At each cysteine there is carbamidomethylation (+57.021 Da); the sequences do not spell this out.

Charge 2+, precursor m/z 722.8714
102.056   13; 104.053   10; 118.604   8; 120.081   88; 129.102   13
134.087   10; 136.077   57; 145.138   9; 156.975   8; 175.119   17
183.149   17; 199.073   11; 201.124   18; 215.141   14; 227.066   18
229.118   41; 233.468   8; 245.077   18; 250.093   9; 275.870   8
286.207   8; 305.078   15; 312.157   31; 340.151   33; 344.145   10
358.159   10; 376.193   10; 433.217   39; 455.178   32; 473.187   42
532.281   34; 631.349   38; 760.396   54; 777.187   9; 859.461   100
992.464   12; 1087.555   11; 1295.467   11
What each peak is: 102.056 is a1+, 175.119 is y1+, 201.124 is DI-CO internal, 227.066 is b2-H2O+, 229.118 is DI internal, 245.077 is b2+, 340.151 is b3-H2O+, 344.145 is DID internal, 358.159 is b3+, 376.193 is y4+, 433.217 is y5+, 455.178 is b4-H2O+, 473.187 is b4+, 532.281 is y6+, 631.349 is y7+, 760.396 is y8+, 859.461 is y9+
Putative peptide: EDIDIVEVVGGGSR - 0.90
Modified residues: none; Calculated mass: 1443.7205 Da; Error: +5.3 ppm; Bond coverage: 10 of 13; Protein: Heat shock protein Hsp88 (SMACR_01721, A0A8S8ZYJ1); Residues: 331-344; Organism: Sordaria macrospora

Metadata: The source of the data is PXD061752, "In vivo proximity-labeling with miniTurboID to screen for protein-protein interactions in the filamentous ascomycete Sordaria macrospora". Material from Sordaria macrospora was analysed. Sample details: material: mycelium, biotin affinity-enriched proteins; medium: Biomalt maize medium. For digestion, trypsin was used. Instrument: Q Exactive HF. Processing: isotope clusters collapsed and converted to charge 1; other peaks left as measured.